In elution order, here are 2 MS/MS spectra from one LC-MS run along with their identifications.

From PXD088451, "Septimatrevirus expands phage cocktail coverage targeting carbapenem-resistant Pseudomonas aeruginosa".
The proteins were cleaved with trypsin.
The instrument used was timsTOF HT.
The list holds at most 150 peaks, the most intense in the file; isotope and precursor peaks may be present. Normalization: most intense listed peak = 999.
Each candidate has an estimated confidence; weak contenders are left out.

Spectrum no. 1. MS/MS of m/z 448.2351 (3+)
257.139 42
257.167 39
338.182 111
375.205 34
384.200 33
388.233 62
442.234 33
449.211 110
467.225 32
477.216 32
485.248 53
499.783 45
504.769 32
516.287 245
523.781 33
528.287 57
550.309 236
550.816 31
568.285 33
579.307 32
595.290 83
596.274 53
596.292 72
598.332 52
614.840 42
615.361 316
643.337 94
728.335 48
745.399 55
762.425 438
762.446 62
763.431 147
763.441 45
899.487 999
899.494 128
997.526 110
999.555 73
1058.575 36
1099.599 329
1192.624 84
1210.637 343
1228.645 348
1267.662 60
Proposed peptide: GGETVHFVQNVR
P(correct): 0.99
Other possibilities: nothing close
Mods: none; Share of listed intensity explained: 76%; Backbone bonds with an ion: 9 of 11; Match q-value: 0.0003; Precursor neutral mass: 1341.683 Da
Peak identities:
internal TVH 338.182
internal FVQ 375.205
y(3) 388.233
parent-H2O³⁺ 442.234
internal ETVH 467.225
internal TVHF 485.248
y(8)²⁺ 499.783
y(4) 516.287
y(9)²⁺ 550.309
y(5)-NH3 598.332
y(5) 615.361
y(11)²⁺ 643.337
b(7) 728.335
y(6)-NH3 745.399
y(6) 762.425
y(6) iso1 763.431
y(7) 899.487
y(9) 1099.599
y(10)-H2O 1210.637
y(10) 1228.645
y(11)-H2O 1267.662

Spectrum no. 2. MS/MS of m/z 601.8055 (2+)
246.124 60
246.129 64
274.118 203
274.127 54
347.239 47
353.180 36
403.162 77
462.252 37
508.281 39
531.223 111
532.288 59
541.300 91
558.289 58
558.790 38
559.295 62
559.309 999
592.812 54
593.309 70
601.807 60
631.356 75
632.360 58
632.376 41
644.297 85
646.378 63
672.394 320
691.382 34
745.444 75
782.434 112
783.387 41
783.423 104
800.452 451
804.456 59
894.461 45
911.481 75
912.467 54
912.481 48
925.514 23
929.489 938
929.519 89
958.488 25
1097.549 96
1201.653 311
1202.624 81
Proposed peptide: SWEQLPDSLK
P(correct): 0.99
Other possibilities: nothing close
Mods: none; Share of listed intensity explained: 73%; Backbone bonds with an ion: 6 of 9; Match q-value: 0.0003; Precursor neutral mass: 1201.596 Da
Peak identities:
a(2) 246.124
b(2) 274.118
b(3) 403.162
y(4) 462.252
b(4) 531.223
y(5)-H2O 541.300
y(9)²⁺ 558.289
y(9)²⁺ iso1 558.790
y(5) 559.309
parent²⁺ 601.807
b(5) 644.297
y(6) 672.394
y(7)-H2O 782.434
y(7)-NH3 783.423
y(7) 800.452
y(8)-H2O 911.481
y(8)-NH3 912.467
y(8)-H2O iso1 912.481
y(8) 929.489
y(9)-H2O 1097.549